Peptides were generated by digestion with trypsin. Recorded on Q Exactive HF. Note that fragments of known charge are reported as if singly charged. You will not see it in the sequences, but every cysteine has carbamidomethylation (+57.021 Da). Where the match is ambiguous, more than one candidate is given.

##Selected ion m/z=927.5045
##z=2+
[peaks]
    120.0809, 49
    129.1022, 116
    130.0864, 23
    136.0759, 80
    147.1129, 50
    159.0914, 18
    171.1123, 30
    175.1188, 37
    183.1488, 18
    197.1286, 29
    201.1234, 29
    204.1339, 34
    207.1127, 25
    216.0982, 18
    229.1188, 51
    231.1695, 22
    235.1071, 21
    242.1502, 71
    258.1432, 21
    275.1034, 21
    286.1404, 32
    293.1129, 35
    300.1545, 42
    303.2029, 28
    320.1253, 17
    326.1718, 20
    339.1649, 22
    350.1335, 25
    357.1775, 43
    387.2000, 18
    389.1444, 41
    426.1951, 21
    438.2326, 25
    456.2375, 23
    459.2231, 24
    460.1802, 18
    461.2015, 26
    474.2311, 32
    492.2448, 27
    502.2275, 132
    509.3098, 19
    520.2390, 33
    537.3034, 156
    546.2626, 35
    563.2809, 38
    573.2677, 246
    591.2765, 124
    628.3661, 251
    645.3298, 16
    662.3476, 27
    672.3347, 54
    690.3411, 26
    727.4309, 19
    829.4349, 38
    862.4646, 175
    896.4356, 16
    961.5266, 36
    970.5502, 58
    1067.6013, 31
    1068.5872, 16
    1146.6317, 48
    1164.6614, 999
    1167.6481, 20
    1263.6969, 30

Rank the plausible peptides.
SFDGLAVPPGSVVPLDVGK (near certain)

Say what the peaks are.
y1 +K 147.1129
y2 +G 204.1339
y3 +V 303.2029
y6 +PLD 628.3661
y7 +V 727.4309
y10 +GSV 970.5502
y11 +P 1067.6013
y12 +P 1164.6614
b2 +SF 235.1071
b3 +D 350.1335
b5 +GL 520.2390
b6 +A 591.2765
b7 +V 690.3411
y1-H2O 129.1022
y1-NH3 130.0864
b4-H2O 389.1444
b5-H2O 502.2275
b6-H2O 573.2677
b7-H2O 672.3347
a2 207.1127
a5 492.2448
a6 563.2809
a7 662.3476
GL internal 171.1123
VP internal 197.1286
LD-CO internal 201.1234
LD internal 229.1188
GLA internal 242.1502
DGL internal 286.1404
FDG internal 320.1253
PLD internal 326.1718
PPGS internal 339.1649
DGLA internal 357.1775
PPGSV internal 438.2326
PPGSVV internal 537.3034
imm F 120.0809

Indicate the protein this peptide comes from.
fructan beta-(2,1)-fructosidase (LOC100845254, I1J037), residues 483 to 501.

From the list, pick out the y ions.
y1, y2, y3, y6, y7, y10, y11 and y12.

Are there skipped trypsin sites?
No, none.